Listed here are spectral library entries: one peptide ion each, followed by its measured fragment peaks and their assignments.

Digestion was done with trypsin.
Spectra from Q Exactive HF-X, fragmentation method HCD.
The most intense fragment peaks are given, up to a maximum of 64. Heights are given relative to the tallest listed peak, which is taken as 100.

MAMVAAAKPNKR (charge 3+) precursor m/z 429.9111
101.0727; 6 / 102.0568; 11 / 104.0547; 24 imm M / 110.0732; 16 / 127.0886; 5 / 129.1042; 100 /
130.0714; 7 / 130.0883; 36 / 136.0774; 5 / 141.1041; 4 / 147.1149; 53 / 155.1202; 16 /
169.0631; 5 / 175.0925; 20 a2 / 175.1202; 7 y1 / 183.1155; 19 / 199.1106; 4 / 200.1423; 26 /
201.1262; 17 / 203.0878; 18 b2 / 203.1229; 10 / 216.1371; 5 / 231.1195; 5 / 240.1381; 10 /
244.1329; 9 / 246.1850; 7 / 300.9322; 5 / 302.1568; 5 int(AMV) / 313.1978; 5 y5-NH3^2 / 343.2208; 7 /
355.6898; 5 / 388.2250; 5 / 388.5599; 8 / 392.7479; 6 y7^2 / 393.8948; 9 / 394.2293; 19 /
399.2258; 5 / 410.7075; 12 / 411.2074; 15 / 411.7092; 17 / 412.2275; 7 / 428.2677; 22 y8^2 /
449.2652; 7 / 459.3338; 6 / 467.7490; 5 / 468.2509; 9 / 477.8028; 16 y9^2 / 490.2821; 10 /
490.7852; 15 / 500.2316; 7 / 500.7396; 6 / 514.3170; 18 y4 / 520.8021; 8 / 543.3235; 17 y10^2 /
555.2905; 6 / 578.8457; 19 y11^2 / 642.4097; 5 y5 / 685.4328; 5 / 686.4363; 9 / 713.4535; 8 y6 /
716.3281; 5 / 784.4869; 6 y7 / 797.4463; 7 / 855.5252; 11 y8
Estimated probability: 99%

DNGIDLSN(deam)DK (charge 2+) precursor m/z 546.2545
120.0825; 6 / 129.1040; 53 y1-H2O / 130.0883; 12 y1-NH3 / 133.0622; 8 / 143.1199; 10 / 147.1147; 29 y1 /
172.0743; 5 int(NG) / 175.1214; 13 / 185.0580; 22 / 195.0425; 13 / 200.1060; 9 / 201.1259; 8 int(LS) /
202.0849; 12 a2 / 212.0695; 15 b2-H2O / 213.0534; 15 b2-NH3 / 217.0851; 10 / 222.1269; 6 / 229.1217; 7 int(ID) /
230.0802; 53 b2 / 239.1534; 8 / 240.1369; 16 / 244.1687; 8 / 245.0804; 16 / 245.1271; 8 /
250.1218; 5 / 262.1430; 86 y2 / 269.0912; 20 b3-H2O / 270.0760; 6 b3-NH3 / 278.1567; 6 / 286.6479; 6 /
287.1024; 60 b3 / 300.9467; 6 / 318.0977; 6 int(SN(deam)D) / 337.1546; 38 / 354.1815; 10 / 355.1655; 58 /
365.1501; 8 / 372.1903; 7 / 374.1247; 10 / 377.1716; 31 y3 / 379.2057; 6 / 404.2351; 5 /
446.1922; 6 y4-H2O / 463.2215; 6 / 464.2041; 40 y4 / 480.1812; 5 / 498.1946; 5 b5-NH3 / 529.3052; 7 /
537.2486; 5 precursor-H2O^2 / 538.2941; 10 / 572.2859; 42 / 577.2912; 27 y5 / 674.3057; 9 y6-H2O / 689.3729; 22 /
691.3350; 12 / 692.3187; 100 y6 / 719.3523; 9 / 794.4229; 5 / 805.4012; 11 y7 / 836.4446; 26 /
848.4026; 7 / 862.4265; 35 y8 / 947.4816; 8 / 964.5060; 8
Estimated probability: 99%

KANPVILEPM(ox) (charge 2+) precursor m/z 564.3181
102.0566; 3 imm E / 110.0730; 13 / 120.0827; 3 / 129.1041; 14 / 130.0876; 3 / 133.0445; 3 /
147.1148; 4 / 166.0555; 24 y1 / 175.1214; 28 / 183.1157; 4 b2-NH3 / 185.1674; 48 / 197.1308; 3 /
199.1104; 12 y2-CH4SO / 199.1833; 13 / 200.1426; 4 b2 / 201.1261; 6 / 213.1626; 10 / 227.1785; 6 /
228.1367; 3 / 229.1208; 6 / 230.0808; 3 / 263.1094; 100 y2 / 290.1511; 4 / 305.1644; 3 /
310.2162; 4 int(PVI) / 311.1746; 4 int(NPV) / 314.1861; 4 b3 / 320.1851; 3 / 322.1915; 13 / 374.1432; 4 y3-H2O /
390.1174; 3 / 403.2351; 12 / 416.2661; 3 / 424.2595; 3 b8-H2O^2 / 480.7790; 8 / 502.3039; 11 /
510.3104; 5 b5 / 552.3478; 3 int(PVILE) / 623.3942; 7 b6 / 625.3145; 6 / 628.2264; 3 / 639.3659; 20 /
656.2195; 5 / 673.8186; 3 / 682.3406; 12 / 727.2532; 5 / 731.3406; 6 / 732.3721; 4 /
736.4812; 5 b7 / 739.8535; 26 / 752.4507; 17 / 771.4617; 4 / 780.8951; 3 / 789.4083; 3 /
796.3979; 11 / 823.4888; 18 / 840.3423; 5 / 865.5283; 12 b8 / 900.5012; 4 / 901.4887; 7 /
904.4547; 4 / 960.5533; 10 / 1015.5329; 5 / 1089.5867; 4
Estimated probability: 99%

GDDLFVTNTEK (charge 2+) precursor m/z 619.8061
101.0727; 19 / 102.0567; 13 imm E / 104.0547; 12 / 110.0730; 22 / 120.0825; 45 imm F / 127.0519; 10 /
129.1042; 93 y1-H2O / 130.0882; 47 y1-NH3 / 136.0775; 66 / 143.1196; 10 / 147.1149; 100 y1 / 157.1357; 10 /
171.0793; 12 / 171.1158; 11 / 173.0583; 16 b2 / 173.1307; 12 / 175.1217; 22 / 181.0994; 19 /
185.1310; 17 / 201.1263; 61 / 215.1420; 36 / 216.1006; 11 / 216.8992; 10 / 229.1215; 58 /
240.1376; 16 / 242.1888; 16 / 243.1371; 23 / 258.1493; 19 y2-H2O / 260.2006; 62 / 276.1599; 13 y2 /
288.0868; 46 b3 / 292.1336; 29 / 300.9308; 14 / 319.1159; 24 / 373.1768; 12 / 373.2856; 10 /
399.2287; 11 / 417.1826; 11 / 431.2003; 18 / 474.3365; 17 / 592.3014; 30 y5 / 593.2959; 10 /
602.2988; 14 / 610.2950; 45 / 610.7926; 62 / 676.3992; 23 / 691.3713; 51 y6 / 747.2418; 13 /
830.2810; 18 / 834.4821; 12 / 838.4449; 50 y7 / 848.2953; 13 / 868.4841; 24 / 909.5077; 18 /
910.5068; 23 / 917.5121; 24 / 918.5019; 10 / 943.3608; 10 / 947.5546; 20 / 961.3744; 14 /
1008.5798; 15 / 1009.5771; 28 / 1022.5015; 12 / 1109.5200; 10
Estimated probability: 99%

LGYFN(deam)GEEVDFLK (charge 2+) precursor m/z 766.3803
101.0727; 7 / 102.0567; 6 imm E / 120.0826; 27 imm F / 129.1040; 13 y1-H2O / 130.0884; 6 y1-NH3 / 136.0777; 100 imm Y /
143.1197; 6 a2 / 147.1150; 13 y1 / 171.1150; 7 b2 / 175.1214; 6 / 187.1469; 6 / 199.1831; 6 /
200.1056; 4 / 202.0852; 4 / 209.1092; 6 / 215.1422; 7 / 217.1397; 11 / 227.1792; 5 /
245.1353; 5 / 258.1125; 4 / 260.2011; 5 y2 / 276.1604; 4 / 283.1482; 14 / 299.1764; 5 /
334.1807; 22 b3 / 375.7040; 6 y6^2 / 407.2028; 8 / 407.2727; 8 y3 / 444.1954; 4 / 453.2572; 5 /
472.2974; 4 / 520.2874; 6 / 522.3019; 6 y4 / 529.3052; 7 / 568.3083; 5 / 568.8075; 6 /
580.2927; 8 / 599.7913; 9 y10^2 / 621.3719; 4 y5 / 637.3163; 14 / 704.2042; 4 / 724.3815; 11 /
742.4018; 5 / 748.1940; 8 / 750.4017; 17 y6 / 792.3198; 5 / 795.4160; 10 / 821.4390; 6 /
856.4356; 4 / 857.4360; 8 / 866.4494; 6 / 936.4777; 11 y8 / 944.5190; 5 / 953.4872; 15 /
956.5020; 8 / 1009.5335; 7 / 1022.5163; 6 / 1051.5083; 36 y9 / 1082.5354; 10 / 1122.6166; 5 /
1157.5820; 5 / 1198.5809; 15 y10 / 1199.5662; 7 / 1418.6729; 5 y12
Estimated probability: 99%

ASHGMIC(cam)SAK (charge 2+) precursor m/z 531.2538
104.0550; 3 imm M / 110.0731; 42 imm H / 112.0527; 4 / 121.8668; 2 / 129.1041; 28 y1-H2O / 130.0885; 15 y1-NH3 /
131.0835; 5 a2 / 133.0445; 3 imm C(cam) / 136.0638; 8 / 136.0771; 4 / 147.1151; 25 y1 / 159.0795; 6 b2 /
161.5210; 2 / 175.1210; 4 / 195.0908; 6 int(HG) / 201.1257; 4 y2-NH3 / 217.8616; 5 / 218.1527; 8 y2 /
225.1011; 10 int(SH) / 248.1193; 4 / 260.1181; 13 / 278.1286; 10 b3-H2O / 296.1396; 15 b3 / 300.9312; 10 /
305.1875; 9 y3 / 353.1608; 7 b4 / 382.6982; 4 / 411.2089; 4 / 418.9686; 5 / 419.0281; 6 /
452.2188; 100 y8^2 / 457.2159; 3 / 459.7370; 13 / 465.2193; 8 y4 / 469.2119; 3 / 473.2522; 3 /
478.2162; 7 / 484.2008; 4 b5 / 488.2329; 4 / 495.2560; 7 / 495.7360; 23 y9^2 / 498.7262; 5 /
509.2540; 37 / 513.2585; 3 / 513.7369; 9 / 521.7753; 5 / 522.2483; 12 precursor-H2O^2 / 578.3039; 9 y5 /
591.3495; 3 / 597.2937; 7 b6 / 667.3355; 3 / 672.3296; 3 / 709.3464; 9 y6 / 757.3222; 7 b7 /
766.3693; 63 y7 / 802.9772; 3 / 803.3964; 3 / 821.4118; 4 / 826.3386; 3 b8-H2O / 844.3488; 4 b8 /
897.3830; 4 b9-H2O / 903.4239; 8 y8 / 915.4100; 3
Estimated probability: 99%